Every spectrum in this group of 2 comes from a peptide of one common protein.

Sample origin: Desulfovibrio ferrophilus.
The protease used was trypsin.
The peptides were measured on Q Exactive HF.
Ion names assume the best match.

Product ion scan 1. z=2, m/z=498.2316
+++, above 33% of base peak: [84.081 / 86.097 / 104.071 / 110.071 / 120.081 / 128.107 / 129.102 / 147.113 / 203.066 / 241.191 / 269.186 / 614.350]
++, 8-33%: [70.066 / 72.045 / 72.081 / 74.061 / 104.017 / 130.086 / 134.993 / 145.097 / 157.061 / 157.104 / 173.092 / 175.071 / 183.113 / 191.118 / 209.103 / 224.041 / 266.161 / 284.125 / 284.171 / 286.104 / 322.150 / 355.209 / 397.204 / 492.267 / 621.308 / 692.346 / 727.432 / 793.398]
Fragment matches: y1 at 147.113, y2 at 284.171, y3 at 355.209, y4 at 492.267, y5 at 621.308, y6 at 692.346, y7 at 793.398, y7++ at 397.204, b2 at 203.066, y1-H2O at 129.102, y1-NH3 at 130.086, y2-H2O at 266.161, b3-H2O at 286.104, a2 at 175.071, imm. T at 74.061, imm. K-NH3 at 84.081, imm. H at 110.071
Potential peptides: {"SDTAEHAHK": "99%"}

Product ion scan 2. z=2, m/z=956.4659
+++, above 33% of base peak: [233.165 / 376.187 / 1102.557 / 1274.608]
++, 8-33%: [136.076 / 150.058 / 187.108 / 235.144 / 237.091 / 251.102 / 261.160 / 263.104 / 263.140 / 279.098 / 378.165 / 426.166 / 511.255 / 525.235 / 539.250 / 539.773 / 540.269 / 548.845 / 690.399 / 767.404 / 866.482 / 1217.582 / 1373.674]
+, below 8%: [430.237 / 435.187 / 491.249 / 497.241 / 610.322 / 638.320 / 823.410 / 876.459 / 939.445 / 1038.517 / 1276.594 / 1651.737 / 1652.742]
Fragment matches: y1 at 150.058, y2 at 237.091, y6 at 690.399, y8 at 876.459, y10 at 1102.557, y11 at 1217.582, y12 at 1274.608, y13 at 1373.674, b2 at 261.160, b3 at 376.187, b4 at 539.250, b5 at 638.320, a2 at 233.165, a4 at 511.255, a5 at 610.322, int VS at 187.108, int YV-CO at 235.144, int DY-CO at 251.102, int FD at 263.104, int YV at 263.140, int DY at 279.098, int DYV at 378.165, int FDY at 426.166, int DYVG at 435.187, int FDYV at 525.235, imm. Y at 136.076
Potential peptides: {"LFDYVGDPEADRVVVSM": "99%"}

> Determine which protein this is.
Pyruvate:ferredoxin oxidoreductase (DFE_3289, A0A2Z6B3I9).

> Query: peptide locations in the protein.
LFDYVGDPEADRVVVSM (260-276), SDTAEHAHK (1197-1205).

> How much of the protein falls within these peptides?
2% coverage, from 26 of 1217 residues.